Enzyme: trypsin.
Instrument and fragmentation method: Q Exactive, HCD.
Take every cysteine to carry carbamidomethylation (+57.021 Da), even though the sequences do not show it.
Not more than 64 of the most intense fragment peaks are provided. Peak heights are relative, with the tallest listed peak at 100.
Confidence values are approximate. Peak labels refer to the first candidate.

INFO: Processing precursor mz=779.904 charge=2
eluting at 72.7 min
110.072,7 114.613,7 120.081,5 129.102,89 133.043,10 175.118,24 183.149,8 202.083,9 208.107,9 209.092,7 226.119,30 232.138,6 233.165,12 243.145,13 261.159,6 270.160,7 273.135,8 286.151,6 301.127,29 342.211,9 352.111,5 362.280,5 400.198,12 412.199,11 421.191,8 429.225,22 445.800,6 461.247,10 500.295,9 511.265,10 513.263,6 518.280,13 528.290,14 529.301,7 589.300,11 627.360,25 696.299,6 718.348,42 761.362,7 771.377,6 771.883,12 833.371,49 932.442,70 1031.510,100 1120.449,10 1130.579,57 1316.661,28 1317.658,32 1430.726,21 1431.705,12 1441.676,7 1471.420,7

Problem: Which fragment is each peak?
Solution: 175.12 -> y1 | 226.12 -> b2-NH3 | 243.15 -> b2 | 273.14 -> int NW-CO | 301.13 -> int NW | 400.20 -> int NWV | 412.20 -> b3-NH3 | 429.23 -> b3 | 461.25 -> y4 | 500.30 -> a4 | 511.27 -> b4-NH3 | 528.29 -> b4 | 589.30 -> y5 | 627.36 -> b5 | 718.35 -> y6 | 833.37 -> y7 | 932.44 -> y8 | 1031.51 -> y9 | 1130.58 -> y10 | 1316.66 -> y11 | 1317.66 -> y11 iso1

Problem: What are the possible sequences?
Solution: KNWVVVDEQGQTR
Assignment confidence: confident

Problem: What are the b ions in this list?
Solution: b2, b3, b4 and b5.

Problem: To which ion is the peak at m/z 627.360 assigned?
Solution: The ion b5 accounts for m/z 627.360: the first 5 residues (KNWVV), charge 1+.

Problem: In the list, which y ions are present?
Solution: y1, y4, y5, y6, y7, y8, y9, y10 and y11.

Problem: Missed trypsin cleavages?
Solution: 1: after K1.